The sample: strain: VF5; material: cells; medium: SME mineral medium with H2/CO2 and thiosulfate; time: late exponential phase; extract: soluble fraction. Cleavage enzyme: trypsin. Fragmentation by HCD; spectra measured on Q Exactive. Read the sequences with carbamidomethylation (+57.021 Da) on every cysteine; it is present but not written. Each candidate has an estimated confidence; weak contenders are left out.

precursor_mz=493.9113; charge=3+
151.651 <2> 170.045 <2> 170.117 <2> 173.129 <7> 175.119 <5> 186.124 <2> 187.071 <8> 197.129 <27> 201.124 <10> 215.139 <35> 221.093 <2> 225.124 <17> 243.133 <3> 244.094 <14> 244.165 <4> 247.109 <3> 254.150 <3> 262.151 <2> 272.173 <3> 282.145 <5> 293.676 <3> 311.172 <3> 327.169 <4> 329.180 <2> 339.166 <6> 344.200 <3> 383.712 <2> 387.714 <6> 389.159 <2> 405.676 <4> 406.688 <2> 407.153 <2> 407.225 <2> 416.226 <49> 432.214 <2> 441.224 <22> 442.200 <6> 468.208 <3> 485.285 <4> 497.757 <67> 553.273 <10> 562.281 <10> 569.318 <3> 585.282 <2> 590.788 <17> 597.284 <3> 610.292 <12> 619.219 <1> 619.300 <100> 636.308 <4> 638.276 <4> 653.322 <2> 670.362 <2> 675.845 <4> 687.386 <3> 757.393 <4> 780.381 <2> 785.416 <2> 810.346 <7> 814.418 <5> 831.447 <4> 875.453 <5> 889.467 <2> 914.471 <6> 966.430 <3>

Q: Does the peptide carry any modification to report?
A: No, none.

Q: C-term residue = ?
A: R, that is, arginine.

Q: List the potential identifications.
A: ELGGEYGSTTGRPR - 99%

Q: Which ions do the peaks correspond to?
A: 175.12 y1 | 187.07 int(GE) | 215.14 a2 | 221.09 int(YG) | 225.12 b2-H2O | 243.13 b2 | 244.09 int(GGE) | 272.17 y2 | 282.15 b3-H2O | 293.68 y5²⁺ | 339.17 b4-H2O | 344.20 y6²⁺ | 387.71 y7²⁺ | 407.15 int(GGEY) | 407.23 y8-H2O²⁺ | 416.23 y8²⁺ | 468.21 b5-H2O | 485.29 y4 | 497.76 y9²⁺ | 553.27 y10-H2O²⁺ | 562.28 y10²⁺ | 569.32 y5-NH3 | 590.79 y11²⁺ | 610.29 y12-H2O²⁺ | 619.30 y12²⁺ | 670.36 y6-NH3 | 675.85 y13²⁺ | 687.39 y6 | 757.39 y7-NH3 | 814.42 y8-NH3 | 831.45 y8

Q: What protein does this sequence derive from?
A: Adenylosuccinate synthetase (purA, O67321), residues 289 to 302.